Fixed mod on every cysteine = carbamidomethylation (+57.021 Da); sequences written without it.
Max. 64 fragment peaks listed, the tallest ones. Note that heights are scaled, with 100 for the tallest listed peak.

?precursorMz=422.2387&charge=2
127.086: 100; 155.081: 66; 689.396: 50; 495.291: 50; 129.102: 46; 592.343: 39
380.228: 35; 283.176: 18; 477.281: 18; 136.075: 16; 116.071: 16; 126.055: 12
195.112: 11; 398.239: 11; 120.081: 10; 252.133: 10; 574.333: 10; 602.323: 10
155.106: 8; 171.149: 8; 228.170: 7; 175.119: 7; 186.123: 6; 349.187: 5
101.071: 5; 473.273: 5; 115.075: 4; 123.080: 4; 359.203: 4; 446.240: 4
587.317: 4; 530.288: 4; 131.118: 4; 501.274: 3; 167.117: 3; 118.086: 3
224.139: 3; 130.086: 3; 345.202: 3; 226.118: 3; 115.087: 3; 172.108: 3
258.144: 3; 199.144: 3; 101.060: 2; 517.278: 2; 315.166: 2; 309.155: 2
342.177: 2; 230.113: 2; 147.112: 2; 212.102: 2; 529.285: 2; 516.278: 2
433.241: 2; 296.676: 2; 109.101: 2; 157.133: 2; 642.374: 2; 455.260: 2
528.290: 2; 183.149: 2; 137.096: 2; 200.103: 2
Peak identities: no ion series assigned
Leading candidate: none found

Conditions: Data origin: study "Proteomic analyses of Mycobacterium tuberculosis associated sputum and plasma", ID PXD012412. The study's record names Mycobacterium tuberculosis and Homo sapiens. Sample details: extract: FASP tryptic digest. Digestion enzyme: trypsin. Acquisition: HCD on Q Exactive.